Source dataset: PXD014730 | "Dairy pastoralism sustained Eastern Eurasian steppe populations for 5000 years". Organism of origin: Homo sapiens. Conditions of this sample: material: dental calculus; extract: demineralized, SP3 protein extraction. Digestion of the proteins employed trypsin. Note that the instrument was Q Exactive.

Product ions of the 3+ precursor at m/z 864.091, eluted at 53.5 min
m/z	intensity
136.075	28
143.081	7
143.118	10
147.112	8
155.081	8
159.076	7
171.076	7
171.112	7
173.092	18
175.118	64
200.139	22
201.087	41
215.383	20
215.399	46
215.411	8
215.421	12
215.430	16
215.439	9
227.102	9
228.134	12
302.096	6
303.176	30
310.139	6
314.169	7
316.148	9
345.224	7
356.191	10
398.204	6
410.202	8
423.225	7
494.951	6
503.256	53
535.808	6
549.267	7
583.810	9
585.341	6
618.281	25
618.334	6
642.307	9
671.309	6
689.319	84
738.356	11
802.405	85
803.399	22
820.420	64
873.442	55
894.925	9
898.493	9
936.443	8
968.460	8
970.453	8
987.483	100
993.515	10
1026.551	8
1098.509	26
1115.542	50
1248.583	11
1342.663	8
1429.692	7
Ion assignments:
175.118 → y1
303.176 → y2
503.256 → y4
618.281 → y5
689.319 → y6
802.405 → y7
873.442 → y8
987.483 → y9
1115.542 → y10
1342.663 → y12
201.087 → b2
314.169 → b3
642.307 → b6
898.493 → b8
1026.551 → b9
1248.583 → b11
738.356 → b13^2
894.925 → b16^2
671.309 → y6-H2O
970.453 → y9-NH3
1098.509 → y10-NH3
549.267 → y10-H2O^2
173.092 → a2
200.139 → int NL-CO
228.134 → int NL
356.191 → int NLQ
Rank 1: AEIDNVKKQC[Trioxidation]ANLQNAIADAEQR (85%)
Modified residues: trioxidation on C10
Elemental formula: C104H176N34O41S
Monoisotopic mass: 2589.2453 Da
Intensity explained: 66%
Source protein: Keratin, type II cytoskeletal 5 (KRT5, P13647)
Taxon: Homo sapiens